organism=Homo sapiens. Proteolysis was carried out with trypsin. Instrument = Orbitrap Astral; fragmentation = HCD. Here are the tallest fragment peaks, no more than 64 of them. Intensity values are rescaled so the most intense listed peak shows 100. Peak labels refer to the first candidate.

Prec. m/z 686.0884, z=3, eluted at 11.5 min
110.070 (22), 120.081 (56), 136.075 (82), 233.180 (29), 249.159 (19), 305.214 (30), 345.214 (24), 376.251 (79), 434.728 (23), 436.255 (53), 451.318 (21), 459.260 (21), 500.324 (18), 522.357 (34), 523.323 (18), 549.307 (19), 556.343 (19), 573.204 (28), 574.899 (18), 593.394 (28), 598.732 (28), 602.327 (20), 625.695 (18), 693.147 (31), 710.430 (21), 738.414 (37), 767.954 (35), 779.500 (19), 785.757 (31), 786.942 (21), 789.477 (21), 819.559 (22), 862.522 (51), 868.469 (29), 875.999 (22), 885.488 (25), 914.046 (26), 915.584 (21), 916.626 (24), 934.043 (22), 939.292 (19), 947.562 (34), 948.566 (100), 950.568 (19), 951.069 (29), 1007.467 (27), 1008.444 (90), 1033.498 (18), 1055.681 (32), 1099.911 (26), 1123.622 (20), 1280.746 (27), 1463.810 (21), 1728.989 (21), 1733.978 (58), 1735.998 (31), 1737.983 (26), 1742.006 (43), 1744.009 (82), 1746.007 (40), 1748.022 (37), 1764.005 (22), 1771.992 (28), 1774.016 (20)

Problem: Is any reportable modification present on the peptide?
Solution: Yes, the peptide is modified: a TMTpro tag on the N-terminus and a TMTpro tag on K13.

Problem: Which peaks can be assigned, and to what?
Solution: 451.318 (y1 +K[+304.2071]); 522.357 (y2 +A); 593.394 (y3 +A); 819.559 (y5 +LI); 916.626 (y6 +P); 376.251 (b1 +[+304.2071]-A); 523.323 (b2 +F); 738.414 (b4 +SQ); 885.488 (b5 +F); 767.954 (b11 2+); 1055.681 (y7-NH3); 868.469 (b5-NH3); 1123.622 (b7-NH3); 120.081 (imm(F)); 305.214 (intact tag)

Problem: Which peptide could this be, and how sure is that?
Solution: [+304.2071]-AFSQFVRPLIAAK[+304.2071] [0.99]

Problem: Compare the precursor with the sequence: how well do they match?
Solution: The computed m/z is 686.0903; the error is therefore -2.7 ppm.

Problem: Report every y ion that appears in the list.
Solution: y1, y2, y3, y5 and y6.

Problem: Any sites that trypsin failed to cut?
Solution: Missed cleavages: none.